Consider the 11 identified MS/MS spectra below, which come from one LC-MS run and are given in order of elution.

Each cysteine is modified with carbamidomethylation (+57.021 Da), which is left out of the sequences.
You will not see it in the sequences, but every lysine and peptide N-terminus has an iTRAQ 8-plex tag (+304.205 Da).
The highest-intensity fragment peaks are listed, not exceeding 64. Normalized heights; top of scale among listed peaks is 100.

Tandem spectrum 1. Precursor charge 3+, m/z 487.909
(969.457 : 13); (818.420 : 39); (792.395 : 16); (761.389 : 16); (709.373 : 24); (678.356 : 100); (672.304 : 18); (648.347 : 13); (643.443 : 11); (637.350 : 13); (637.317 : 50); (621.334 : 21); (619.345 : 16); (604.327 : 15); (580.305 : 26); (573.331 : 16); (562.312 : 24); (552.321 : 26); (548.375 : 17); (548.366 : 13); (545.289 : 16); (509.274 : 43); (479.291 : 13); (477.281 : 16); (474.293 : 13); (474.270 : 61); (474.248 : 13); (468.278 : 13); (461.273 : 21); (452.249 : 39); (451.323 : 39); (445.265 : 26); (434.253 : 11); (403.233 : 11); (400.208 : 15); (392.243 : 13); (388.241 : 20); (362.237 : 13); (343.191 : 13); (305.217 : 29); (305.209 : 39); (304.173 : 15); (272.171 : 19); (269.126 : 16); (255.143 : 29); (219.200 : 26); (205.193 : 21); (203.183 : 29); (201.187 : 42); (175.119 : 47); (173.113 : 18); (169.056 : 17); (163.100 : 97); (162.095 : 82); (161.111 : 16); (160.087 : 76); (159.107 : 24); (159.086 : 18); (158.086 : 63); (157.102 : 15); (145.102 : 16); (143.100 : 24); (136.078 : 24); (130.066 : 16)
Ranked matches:
* M(+15.99)GAGM(+15.99)GFGLER (0.99)
Mods: oxidation on M1 and oxidation on M5
Theoretical neutral mass: 1460.7059 Da
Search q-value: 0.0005
Source protein: RRM domain-containing protein (HNRNPM, A0ABI7ZIK1)
Marked peaks: y1 = 175.12 | y4 = 474.27 | y5 = 621.33 | y6 = 678.36 | b1 = 452.25 | b2 = 509.27 | b3 = 580.31 | b4 = 637.32 | y7-CH4SO = 761.39 | y8-CH4SO = 818.42 | b4-CH4SO = 573.33

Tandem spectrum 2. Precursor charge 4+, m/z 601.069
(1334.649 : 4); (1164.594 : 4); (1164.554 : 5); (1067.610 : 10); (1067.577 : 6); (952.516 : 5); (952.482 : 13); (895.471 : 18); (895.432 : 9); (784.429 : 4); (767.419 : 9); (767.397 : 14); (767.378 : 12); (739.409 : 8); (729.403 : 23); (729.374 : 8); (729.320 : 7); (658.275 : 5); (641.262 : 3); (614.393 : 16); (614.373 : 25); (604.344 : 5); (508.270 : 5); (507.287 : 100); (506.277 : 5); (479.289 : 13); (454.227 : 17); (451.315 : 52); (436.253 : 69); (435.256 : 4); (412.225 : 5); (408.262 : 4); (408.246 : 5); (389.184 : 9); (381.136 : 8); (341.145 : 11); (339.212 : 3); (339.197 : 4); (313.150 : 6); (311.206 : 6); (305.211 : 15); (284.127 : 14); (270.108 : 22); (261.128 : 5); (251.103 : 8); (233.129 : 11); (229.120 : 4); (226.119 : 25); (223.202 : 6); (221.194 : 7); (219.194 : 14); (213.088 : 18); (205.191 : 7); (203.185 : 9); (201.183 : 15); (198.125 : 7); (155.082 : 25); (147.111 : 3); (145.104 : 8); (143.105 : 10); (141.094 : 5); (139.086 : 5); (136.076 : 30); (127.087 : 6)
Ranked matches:
* MAPYQGPDAVPGALDYK (0.99)
Mods: only the fixed ones
Theoretical neutral mass: 2400.2609 Da
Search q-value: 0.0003
Source protein: Actinin alpha 4 (ACTN4, A0ABI8AA22)
Marked peaks: y1 = 451.32 | y2 = 614.37 | y3 = 729.40 | y7 = 1067.61 | b1 = 436.25 | b2 = 507.29 | b3 = 604.34 | b4 = 767.40 | b5 = 895.47 | b6 = 952.48 | b8 = 1164.55 | b10 = 1334.65 | y6-H2O = 952.52 | a1 = 408.26 | a2 = 479.29 | a4 = 739.41 | internal GP-CO = 127.09 | internal GP = 155.08 | internal PD = 213.09 | internal PGA = 226.12 | internal GPD = 270.11 | internal GPDA = 341.15 | internal PGALD = 454.23 | internal PYQGPD = 658.28 | imm(Y) = 136.08 | whole tag = 305.21

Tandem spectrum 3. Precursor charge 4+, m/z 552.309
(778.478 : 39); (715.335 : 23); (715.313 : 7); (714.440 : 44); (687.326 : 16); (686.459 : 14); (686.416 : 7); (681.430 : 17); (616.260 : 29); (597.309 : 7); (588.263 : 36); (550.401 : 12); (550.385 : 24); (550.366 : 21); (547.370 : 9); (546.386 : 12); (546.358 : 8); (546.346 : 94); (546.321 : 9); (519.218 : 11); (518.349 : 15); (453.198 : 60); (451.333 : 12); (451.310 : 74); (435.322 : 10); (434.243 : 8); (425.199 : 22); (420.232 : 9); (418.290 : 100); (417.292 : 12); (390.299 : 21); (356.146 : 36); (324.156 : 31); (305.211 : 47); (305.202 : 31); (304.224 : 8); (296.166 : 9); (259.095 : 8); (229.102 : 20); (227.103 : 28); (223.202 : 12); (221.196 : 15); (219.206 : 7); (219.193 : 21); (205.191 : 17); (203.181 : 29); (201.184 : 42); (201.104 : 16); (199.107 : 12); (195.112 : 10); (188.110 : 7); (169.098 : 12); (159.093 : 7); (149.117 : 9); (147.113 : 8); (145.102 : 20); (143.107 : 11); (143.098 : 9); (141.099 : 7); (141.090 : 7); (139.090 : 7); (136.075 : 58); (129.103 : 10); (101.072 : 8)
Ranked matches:
* IQPAPPEEYVPMVK (0.99)
Mods: only the fixed ones
Theoretical neutral mass: 2205.2329 Da
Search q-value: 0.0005
Source protein: Focal adhesion kinase 1 (PTK2, A0ABI7WG58)
Marked peaks: y1 = 451.31 | y2 = 550.39 | y3 = 681.43 | y4 = 778.48 | b1 = 418.29 | b2 = 546.36 | b4 = 714.44 | a1 = 390.30 | internal PPE = 324.16 | internal PEE = 356.15 | internal PPEE = 453.20 | internal PPEEY = 616.26 | imm(Q) = 101.07 | imm(Y) = 136.08 | whole tag = 305.21

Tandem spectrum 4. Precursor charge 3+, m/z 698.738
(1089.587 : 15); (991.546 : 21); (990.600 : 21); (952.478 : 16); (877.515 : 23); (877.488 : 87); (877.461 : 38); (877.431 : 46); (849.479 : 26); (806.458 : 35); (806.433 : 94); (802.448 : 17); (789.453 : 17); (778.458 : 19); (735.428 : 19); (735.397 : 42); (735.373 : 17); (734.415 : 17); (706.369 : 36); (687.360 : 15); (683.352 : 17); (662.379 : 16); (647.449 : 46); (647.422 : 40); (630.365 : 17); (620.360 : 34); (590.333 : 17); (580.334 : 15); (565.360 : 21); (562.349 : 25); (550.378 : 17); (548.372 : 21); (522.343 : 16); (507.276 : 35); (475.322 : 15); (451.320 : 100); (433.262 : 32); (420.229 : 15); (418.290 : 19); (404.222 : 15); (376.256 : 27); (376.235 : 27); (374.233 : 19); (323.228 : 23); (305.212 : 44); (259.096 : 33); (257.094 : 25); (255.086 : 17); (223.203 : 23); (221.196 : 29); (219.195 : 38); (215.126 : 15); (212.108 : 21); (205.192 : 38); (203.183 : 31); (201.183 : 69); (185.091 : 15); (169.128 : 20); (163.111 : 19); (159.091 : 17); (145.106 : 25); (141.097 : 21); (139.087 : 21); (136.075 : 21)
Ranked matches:
* AMLDAALVQTEPVK (0.99)
Mods: only the fixed ones
Theoretical neutral mass: 2093.2016 Da
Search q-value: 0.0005
Source protein: Pleckstrin homology domain containing A5 (PLEKHA5, A0ABI7Y2F1)
Marked peaks: y1 = 451.32 | y2 = 550.38 | y3 = 647.45 | y5 = 877.52 | b1 = 376.26 | b4 = 735.40 | b5 = 806.43 | b6 = 877.49 | a6 = 849.48 | whole tag = 305.21

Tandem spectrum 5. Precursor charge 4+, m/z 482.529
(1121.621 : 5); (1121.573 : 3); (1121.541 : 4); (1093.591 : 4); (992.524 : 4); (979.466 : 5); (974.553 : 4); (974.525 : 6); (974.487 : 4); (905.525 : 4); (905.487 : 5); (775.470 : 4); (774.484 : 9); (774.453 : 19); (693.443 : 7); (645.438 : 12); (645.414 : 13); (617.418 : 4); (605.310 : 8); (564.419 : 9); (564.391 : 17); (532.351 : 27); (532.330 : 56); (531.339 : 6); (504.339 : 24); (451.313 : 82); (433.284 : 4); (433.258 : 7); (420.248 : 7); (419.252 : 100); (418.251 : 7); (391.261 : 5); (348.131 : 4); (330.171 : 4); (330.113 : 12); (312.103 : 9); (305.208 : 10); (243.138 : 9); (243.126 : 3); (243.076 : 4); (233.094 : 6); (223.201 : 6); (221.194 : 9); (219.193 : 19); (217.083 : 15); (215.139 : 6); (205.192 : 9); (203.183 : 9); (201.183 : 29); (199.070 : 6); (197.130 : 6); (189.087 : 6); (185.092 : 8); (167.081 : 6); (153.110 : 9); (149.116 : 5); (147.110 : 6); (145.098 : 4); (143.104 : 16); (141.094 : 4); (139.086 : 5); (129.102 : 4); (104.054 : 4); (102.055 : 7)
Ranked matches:
* NLIEMSELEIK (0.99)
Mods: only the fixed ones
Theoretical neutral mass: 1926.0957 Da
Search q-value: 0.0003
Source protein: Sorting nexin 5 (SNX5, A0ABI7VXB1)
Marked peaks: y1 = 451.31 | y2 = 564.39 | y3 = 693.44 | b1 = 419.25 | b2 = 532.33 | b3 = 645.41 | b4 = 774.45 | b5 = 905.49 | b6 = 992.52 | b7 = 1121.57 | b6-H2O = 974.53 | a1 = 391.26 | a2 = 504.34 | a3 = 617.42 | imm(E) = 102.06 | imm(M) = 104.05 | whole tag = 305.21

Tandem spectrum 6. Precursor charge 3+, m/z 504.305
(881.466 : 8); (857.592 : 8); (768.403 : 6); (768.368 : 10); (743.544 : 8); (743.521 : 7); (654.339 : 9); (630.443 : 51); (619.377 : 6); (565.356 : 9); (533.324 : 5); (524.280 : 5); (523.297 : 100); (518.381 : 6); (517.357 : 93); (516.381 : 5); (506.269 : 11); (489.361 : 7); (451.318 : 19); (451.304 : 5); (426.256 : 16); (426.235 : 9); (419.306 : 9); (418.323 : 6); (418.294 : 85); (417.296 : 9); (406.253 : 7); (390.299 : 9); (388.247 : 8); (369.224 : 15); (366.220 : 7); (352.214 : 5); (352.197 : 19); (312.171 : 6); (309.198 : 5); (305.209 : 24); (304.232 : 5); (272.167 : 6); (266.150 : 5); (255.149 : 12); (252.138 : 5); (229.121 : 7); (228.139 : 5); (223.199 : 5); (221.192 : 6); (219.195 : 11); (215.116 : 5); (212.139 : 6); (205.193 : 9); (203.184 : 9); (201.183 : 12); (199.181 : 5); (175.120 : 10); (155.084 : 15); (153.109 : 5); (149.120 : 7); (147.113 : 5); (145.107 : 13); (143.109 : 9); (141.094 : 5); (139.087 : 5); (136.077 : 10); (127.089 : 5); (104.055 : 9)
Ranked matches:
* LVLLNMPGPPR (0.99)
Mods: only the fixed ones
Theoretical neutral mass: 1509.9008 Da
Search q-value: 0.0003
Source protein: Solute carrier family 12 member 6 (SLC12A6, A0ABI7Z8U4)
Marked peaks: y1 = 175.12 | y2 = 272.17 | y3 = 369.22 | y5 = 523.30 | y6 = 654.34 | y7 = 768.37 | y8 = 881.47 | b1 = 418.29 | b2 = 517.36 | b3 = 630.44 | b4 = 743.54 | b5 = 857.59 | y2-NH3 = 255.15 | y3-NH3 = 352.20 | y5-NH3 = 506.27 | a1 = 390.30 | a2 = 489.36 | imm(M) = 104.06 | whole tag = 305.21

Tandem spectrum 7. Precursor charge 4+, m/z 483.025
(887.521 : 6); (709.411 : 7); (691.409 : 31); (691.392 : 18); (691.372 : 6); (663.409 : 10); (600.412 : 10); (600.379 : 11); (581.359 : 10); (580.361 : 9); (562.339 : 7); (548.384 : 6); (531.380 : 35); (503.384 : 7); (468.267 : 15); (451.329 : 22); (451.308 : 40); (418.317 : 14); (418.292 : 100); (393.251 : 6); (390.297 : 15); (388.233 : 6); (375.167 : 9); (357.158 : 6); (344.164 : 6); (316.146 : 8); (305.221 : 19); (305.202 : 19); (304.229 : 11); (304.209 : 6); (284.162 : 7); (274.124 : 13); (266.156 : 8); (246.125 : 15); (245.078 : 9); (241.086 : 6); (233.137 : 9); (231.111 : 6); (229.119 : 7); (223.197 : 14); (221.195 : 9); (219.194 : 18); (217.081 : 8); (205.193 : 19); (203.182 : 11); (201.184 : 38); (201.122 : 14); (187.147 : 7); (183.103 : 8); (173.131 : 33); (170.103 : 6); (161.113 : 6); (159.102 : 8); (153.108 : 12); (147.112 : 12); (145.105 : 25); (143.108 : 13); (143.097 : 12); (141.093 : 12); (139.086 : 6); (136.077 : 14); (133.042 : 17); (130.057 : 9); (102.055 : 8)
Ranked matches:
* LLCLTSLDEEK (0.99)
Mods: only the fixed ones
Theoretical neutral mass: 1928.0750 Da
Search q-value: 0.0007
Source protein: Interferon induced protein with tetratricopeptide repeats 1 (IFIT1, A0ABI7WC01)
Marked peaks: y2 = 580.36 | y3 = 709.41 | b1 = 418.29 | b2 = 531.38 | b3 = 691.41 | y2-H2O = 562.34 | y3-H2O = 691.39 | b5-H2O = 887.52 | a1 = 390.30 | a2 = 503.38 | a3 = 663.41 | internal CLT-H2O = 357.16 | internal CLT = 375.17 | imm(E) = 102.06 | imm(C(cam)) = 133.04

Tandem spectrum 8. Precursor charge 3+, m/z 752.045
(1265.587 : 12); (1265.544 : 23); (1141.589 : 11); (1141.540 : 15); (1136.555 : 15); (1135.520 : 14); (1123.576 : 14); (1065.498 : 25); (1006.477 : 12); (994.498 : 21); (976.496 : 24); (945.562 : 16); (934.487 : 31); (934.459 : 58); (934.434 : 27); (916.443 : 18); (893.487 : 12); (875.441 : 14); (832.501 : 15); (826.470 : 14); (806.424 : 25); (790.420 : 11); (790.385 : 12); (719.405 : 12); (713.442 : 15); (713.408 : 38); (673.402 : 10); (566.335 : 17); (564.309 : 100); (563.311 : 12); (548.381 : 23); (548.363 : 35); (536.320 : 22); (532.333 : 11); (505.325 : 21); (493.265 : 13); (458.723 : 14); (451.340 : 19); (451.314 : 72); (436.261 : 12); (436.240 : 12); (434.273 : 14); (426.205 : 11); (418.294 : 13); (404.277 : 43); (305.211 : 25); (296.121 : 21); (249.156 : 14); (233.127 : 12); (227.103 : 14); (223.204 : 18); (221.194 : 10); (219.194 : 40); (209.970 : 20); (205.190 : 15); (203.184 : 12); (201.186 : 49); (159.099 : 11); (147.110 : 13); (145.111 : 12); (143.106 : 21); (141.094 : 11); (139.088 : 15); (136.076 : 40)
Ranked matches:
* MGAPESGMAEYLFDK (0.99)
Mods: only the fixed ones
Theoretical neutral mass: 2253.1271 Da
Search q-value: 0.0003
Source protein: Ferritin (FTH1, A0ABI7ZXD6)
Marked peaks: y1 = 451.31 | y2 = 566.34 | y3 = 713.41 | b1 = 436.26 | b2 = 493.27 | b3 = 564.31 | b5 = 790.42 | b7 = 934.46 | b8 = 1065.50 | b9 = 1136.56 | b10 = 1265.59 | b7-H2O = 916.44 | a3 = 536.32 | imm(Y) = 136.08 | whole tag = 305.21

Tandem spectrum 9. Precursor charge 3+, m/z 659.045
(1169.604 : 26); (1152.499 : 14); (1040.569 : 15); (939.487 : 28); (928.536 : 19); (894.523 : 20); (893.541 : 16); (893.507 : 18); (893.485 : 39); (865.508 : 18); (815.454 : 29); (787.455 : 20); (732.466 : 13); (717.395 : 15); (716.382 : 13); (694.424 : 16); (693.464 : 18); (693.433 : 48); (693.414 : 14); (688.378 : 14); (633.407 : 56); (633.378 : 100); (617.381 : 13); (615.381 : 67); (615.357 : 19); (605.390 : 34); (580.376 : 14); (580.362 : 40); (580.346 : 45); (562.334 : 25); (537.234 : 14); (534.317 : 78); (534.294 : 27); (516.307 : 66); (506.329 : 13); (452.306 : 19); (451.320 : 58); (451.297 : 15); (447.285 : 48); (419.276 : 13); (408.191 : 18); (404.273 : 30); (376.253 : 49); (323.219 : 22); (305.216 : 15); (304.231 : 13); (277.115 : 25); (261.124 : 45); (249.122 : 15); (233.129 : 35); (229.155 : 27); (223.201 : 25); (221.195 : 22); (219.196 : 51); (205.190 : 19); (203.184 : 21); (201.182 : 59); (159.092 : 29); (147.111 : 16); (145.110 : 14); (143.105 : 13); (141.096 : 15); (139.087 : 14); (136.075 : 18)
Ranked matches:
* AASVPYFEILEK (0.99)
Mods: only the fixed ones
Theoretical neutral mass: 1974.1287 Da
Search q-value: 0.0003
Source protein: Gamma-tubulin complex component (TUBGCP2, A0ABI7X071)
Marked peaks: y1 = 451.32 | y2 = 580.36 | y3 = 693.43 | b1 = 376.25 | b2 = 447.29 | b3 = 534.32 | b4 = 633.38 | b6 = 893.51 | b7 = 1040.57 | b8 = 1169.60 | b3-H2O = 516.31 | b4-H2O = 615.38 | a3 = 506.33 | a4 = 605.39 | a6 = 865.51 | internal PYF = 408.19 | internal PYFE = 537.23 | imm(Y) = 136.08

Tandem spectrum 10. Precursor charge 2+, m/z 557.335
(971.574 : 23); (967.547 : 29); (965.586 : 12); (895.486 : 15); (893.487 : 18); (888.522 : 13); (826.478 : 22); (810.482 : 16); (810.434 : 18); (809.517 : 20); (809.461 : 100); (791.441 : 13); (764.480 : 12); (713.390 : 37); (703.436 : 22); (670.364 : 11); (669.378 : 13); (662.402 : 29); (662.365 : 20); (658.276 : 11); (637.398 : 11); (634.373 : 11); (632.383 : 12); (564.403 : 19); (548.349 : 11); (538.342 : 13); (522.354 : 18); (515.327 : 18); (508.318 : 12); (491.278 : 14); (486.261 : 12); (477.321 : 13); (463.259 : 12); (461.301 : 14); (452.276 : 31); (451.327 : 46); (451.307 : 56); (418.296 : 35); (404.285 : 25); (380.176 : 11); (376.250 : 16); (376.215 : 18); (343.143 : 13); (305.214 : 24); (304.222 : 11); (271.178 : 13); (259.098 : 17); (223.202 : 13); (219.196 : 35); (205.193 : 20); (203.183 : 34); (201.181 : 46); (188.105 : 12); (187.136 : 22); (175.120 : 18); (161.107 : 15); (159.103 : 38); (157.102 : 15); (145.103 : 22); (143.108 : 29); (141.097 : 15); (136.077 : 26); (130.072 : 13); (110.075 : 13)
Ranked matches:
* FFGGLLR (0.90)
Mods: only the fixed ones
Theoretical neutral mass: 1112.6649 Da
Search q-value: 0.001
Source protein: procollagen-proline 3-dioxygenase (P3H1, A0ABI8AGZ4)
Marked peaks: y1 = 175.12 | y5 = 515.33 | y6 = 662.40 | b1 = 452.28 | b4 = 713.39 | b5 = 826.48 | y2-NH3 = 271.18 | whole tag = 305.21

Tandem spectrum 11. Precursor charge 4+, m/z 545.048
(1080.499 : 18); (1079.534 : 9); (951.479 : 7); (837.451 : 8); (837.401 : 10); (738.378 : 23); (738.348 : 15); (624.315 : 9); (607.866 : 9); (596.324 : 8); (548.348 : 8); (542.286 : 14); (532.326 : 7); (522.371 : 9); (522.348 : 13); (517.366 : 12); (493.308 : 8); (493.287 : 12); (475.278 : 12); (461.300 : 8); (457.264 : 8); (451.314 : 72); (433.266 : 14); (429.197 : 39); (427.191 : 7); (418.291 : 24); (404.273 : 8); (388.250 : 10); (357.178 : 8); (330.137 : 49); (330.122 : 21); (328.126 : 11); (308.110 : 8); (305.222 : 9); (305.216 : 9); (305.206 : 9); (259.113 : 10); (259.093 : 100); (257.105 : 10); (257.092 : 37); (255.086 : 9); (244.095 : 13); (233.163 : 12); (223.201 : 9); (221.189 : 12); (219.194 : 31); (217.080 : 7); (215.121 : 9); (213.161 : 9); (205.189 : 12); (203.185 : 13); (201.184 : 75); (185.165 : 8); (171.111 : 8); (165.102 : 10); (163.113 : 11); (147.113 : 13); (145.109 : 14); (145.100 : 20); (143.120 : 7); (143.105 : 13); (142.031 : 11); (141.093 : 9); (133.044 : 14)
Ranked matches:
* TSMNVNEIFMAIAK (0.90)
Mods: only the fixed ones
Theoretical neutral mass: 2176.1846 Da
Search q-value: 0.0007
Source protein: RAB5A, member RAS oncogene family (RAB5A, A0ABI7X7R5)
Marked peaks: y1 = 451.31 | y2 = 522.35 | b2 = 493.29 | b3 = 624.32 | b4 = 738.38 | b5 = 837.45 | b6 = 951.48 | b7 = 1080.50 | b2-H2O = 475.28 | a3 = 596.32

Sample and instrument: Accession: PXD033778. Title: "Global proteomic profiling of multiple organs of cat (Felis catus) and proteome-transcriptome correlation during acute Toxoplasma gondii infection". The material is from Felis catus. Recorded for this sample: time: 7 days post-infection. Protein cleavage by trypsin. What were the spectra measured on? TripleTOF 5600.